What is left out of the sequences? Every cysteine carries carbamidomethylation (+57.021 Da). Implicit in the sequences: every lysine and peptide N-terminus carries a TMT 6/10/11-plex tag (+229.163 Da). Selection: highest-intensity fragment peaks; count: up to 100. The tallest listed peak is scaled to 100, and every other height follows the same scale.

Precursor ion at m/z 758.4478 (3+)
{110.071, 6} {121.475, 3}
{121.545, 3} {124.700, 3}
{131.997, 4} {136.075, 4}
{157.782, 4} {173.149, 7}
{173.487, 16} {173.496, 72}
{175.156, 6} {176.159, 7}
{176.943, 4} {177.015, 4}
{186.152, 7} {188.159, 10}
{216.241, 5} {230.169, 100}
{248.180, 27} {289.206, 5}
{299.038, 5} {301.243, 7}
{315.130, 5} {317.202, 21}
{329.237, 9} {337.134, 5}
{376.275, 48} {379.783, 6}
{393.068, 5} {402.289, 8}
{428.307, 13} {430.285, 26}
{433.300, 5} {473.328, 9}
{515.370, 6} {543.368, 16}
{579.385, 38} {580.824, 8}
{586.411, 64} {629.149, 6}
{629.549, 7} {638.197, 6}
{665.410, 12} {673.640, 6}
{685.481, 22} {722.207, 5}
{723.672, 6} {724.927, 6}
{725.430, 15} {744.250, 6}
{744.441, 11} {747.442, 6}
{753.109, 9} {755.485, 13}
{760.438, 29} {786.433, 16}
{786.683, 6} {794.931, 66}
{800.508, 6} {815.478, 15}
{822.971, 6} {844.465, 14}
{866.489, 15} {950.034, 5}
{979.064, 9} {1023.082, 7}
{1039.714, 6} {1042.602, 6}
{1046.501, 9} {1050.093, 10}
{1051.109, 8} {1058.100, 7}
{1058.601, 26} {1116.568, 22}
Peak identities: 230.17 (intact tag), 289.21 (a1), 315.13 (int NAE), 317.20 (b1), 376.28 (y1), 402.29 (a2), 430.29 (b2), 515.37 (a3), 543.37 (b3), 579.39 (y6²⁺), 586.41 (y3), 665.41 (y8²⁺), 685.48 (y4), 744.44 (b5), 794.93 (b11²⁺), 800.51 (y5), 815.48 (b6), 844.47 (b12²⁺), 979.06 (y14²⁺), 1116.57 (b9)
First choice: SLLSNAEGDKDVPIK (high)
Mods: only the fixed ones
Formula: C92[13C]12H176N21[15N]3O31
Calculated mass: 2272.3247 Da
Explained intensity: 50%
Bonds covered: 11 of 14
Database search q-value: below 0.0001
Taxon: Sus scrofa
Precursor neutral mass: 2272.322 Da
Order taken from the database: S4-N5, G8-D9, P13-I14

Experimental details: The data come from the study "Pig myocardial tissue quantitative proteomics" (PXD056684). Material from Sus scrofa domesticus was analysed. Conditions of this sample: strain: Large White; material: myocardial tissue. Digestion: trypsin. Acquired on Orbitrap Fusion with HCD.